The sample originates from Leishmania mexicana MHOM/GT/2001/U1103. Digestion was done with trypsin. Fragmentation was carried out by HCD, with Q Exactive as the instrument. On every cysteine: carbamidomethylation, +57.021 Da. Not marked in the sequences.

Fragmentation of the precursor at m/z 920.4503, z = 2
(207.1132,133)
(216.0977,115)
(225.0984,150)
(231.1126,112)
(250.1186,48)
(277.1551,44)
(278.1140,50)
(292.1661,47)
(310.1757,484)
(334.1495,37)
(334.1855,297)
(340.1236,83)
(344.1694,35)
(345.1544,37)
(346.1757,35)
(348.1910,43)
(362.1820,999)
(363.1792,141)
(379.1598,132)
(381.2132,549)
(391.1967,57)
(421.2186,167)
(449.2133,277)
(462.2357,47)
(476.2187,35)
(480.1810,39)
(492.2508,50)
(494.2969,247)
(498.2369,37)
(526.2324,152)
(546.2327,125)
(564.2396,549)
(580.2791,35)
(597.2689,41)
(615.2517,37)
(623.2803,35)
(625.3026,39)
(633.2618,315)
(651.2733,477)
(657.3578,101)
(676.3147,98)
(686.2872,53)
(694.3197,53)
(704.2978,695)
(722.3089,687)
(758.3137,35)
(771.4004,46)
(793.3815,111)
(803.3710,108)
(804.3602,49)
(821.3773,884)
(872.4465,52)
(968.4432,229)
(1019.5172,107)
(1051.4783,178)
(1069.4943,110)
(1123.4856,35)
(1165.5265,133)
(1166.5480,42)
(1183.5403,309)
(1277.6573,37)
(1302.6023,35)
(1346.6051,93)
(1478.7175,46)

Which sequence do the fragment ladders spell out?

The 2+ precursor at m/z 920.4503 corresponds to a neutral mass of 1838.886 Da.

In the y series, reading runs from the C-terminus and begins at water plus a proton (19.018):
y2 310.1757: +291.1579 = a mass that would fit K + Y
y3 381.2132: +71.0375 = A
y4 494.2969: +113.0837 = L/I
y5 657.3578: +163.0609 = Y
y6 771.4004: +114.0426 = N
y7 872.4465: +101.0461 = T
y8 1019.5172: +147.0707 = F
y(n) 1478.7175: +459.2003 = residues not identified by this step
Gap between the last y ion and the whole peptide (MH+): 361.18 = residues not identified by this step

b series, read from the N-terminus, starting from a proton (1.007):
b(n) 362.1820: +361.1747 = residues not identified by this step
b(n) 449.2133: +87.0313 = S
b(n) 564.2396: +115.0263 = D
b(n) 651.2733: +87.0337 = S
b(n) 722.3089: +71.0356 = A
b(n) 821.3773: +99.0684 = V
b(n) 968.4432: +147.0659 = F
b(n) 1069.4943: +101.0511 = T
b(n) 1183.5403: +114.0460 = N
b(n) 1346.6051: +163.0648 = Y

That gives [361.1747 Da]SDSAVFTNYLA[291.1579 Da]; these steps do not settle the rest. I and L are not distinguished.

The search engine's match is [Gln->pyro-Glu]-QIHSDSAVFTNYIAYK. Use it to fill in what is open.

361.1747 = [Gln->pyro-Glu]-QIH (calculated 361.175)
291.1579 = YK (calculated 291.158)
Whole peptide: calculated 1838.884 Da, measured 1838.886.

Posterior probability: 99%
What each peak is: y2 at 310.1757, y3 at 381.2132, y4 at 494.2969, y5 at 657.3578, y6 at 771.4004, y7 at 872.4465, y8 at 1019.5172, y13 at 1478.7175, b3 at 362.1820, b4 at 449.2133, b5 at 564.2396, b6 at 651.2733, b7 at 722.3089, b8 at 821.3773, b9 at 968.4432, b10 at 1069.4943, b11 at 1183.5403, b12 at 1346.6051, y2-H2O at 292.1661, b2-H2O at 207.1132, b3-H2O at 344.1694, b3-NH3 at 345.1544, b5-H2O at 546.2327, b6-H2O at 633.2618, b7-H2O at 704.2978, b8-H2O at 803.3710, b9-NH3²⁺ at 476.2187, b10-H2O at 1051.4783, b11-H2O at 1165.5265, a3 at 334.1855, a4 at 421.2186, a6 at 623.2803, a8 at 793.3815, internal TN at 216.0977, internal HS at 225.0984, internal NY-CO at 250.1186, internal YI at 277.1551, internal NY at 278.1140, internal HSD at 340.1236, internal VFT at 348.1910, internal TNY at 379.1598, internal NYI at 391.1967, internal VFTN at 462.2357, internal FTNY at 526.2324